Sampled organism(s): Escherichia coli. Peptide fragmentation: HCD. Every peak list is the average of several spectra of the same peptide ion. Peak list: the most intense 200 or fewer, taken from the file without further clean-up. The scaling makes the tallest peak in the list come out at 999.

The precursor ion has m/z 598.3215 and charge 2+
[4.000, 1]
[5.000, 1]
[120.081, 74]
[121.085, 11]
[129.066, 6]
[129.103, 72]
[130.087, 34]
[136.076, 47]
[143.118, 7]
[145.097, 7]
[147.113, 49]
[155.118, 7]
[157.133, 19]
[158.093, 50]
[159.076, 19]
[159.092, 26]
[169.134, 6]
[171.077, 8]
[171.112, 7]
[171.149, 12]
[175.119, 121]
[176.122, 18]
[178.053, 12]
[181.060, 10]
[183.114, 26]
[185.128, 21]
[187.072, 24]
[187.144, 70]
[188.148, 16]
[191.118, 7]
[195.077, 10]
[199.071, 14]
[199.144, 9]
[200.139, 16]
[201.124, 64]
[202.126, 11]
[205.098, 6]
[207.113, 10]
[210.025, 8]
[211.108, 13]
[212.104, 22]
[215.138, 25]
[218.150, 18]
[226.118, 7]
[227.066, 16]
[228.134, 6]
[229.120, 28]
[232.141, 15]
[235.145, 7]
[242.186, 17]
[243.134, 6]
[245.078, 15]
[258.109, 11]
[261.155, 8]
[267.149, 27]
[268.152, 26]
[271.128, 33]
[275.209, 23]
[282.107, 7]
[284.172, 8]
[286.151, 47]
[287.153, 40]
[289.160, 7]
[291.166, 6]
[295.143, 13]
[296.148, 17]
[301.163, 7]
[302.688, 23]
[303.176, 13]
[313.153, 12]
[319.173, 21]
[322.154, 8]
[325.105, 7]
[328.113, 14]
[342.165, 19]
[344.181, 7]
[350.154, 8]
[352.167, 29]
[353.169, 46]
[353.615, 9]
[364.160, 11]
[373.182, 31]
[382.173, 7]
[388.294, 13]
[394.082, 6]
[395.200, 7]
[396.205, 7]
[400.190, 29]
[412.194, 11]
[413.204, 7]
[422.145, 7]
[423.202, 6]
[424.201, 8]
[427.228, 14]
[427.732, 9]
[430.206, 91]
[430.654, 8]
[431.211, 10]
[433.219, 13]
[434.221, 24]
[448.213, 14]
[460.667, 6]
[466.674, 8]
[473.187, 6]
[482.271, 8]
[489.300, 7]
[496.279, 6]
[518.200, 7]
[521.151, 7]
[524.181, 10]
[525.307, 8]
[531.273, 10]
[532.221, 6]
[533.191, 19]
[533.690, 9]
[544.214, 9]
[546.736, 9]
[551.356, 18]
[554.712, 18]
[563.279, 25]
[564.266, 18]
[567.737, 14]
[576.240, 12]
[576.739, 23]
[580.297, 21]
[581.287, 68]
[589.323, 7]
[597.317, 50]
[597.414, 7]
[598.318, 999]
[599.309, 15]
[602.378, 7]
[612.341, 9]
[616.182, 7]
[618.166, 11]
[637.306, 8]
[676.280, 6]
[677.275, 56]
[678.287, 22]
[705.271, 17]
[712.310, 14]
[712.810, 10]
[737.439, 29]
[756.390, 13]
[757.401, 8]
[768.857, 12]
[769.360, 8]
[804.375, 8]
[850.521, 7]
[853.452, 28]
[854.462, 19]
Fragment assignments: y1 +K 147.113 | y2 +K 275.209 | y3 +L 388.294 | y4 +Y 551.356 | y5 +W 737.439 | y6 +L 850.521 | b2 +ED 245.078 | y1-H2O 129.103 | y1-NH3 130.087 | b2-H2O 227.066 | b3-H2O 328.113 | precursor-H2O++ 589.323 | precursor++ 598.318 | Imm-Y 136.076 | Imm-W 159.092
Best hit: EDTLWYLKK
Conf.: probable, 90%
Mods: none | Residues the ladder does not order: E1-D2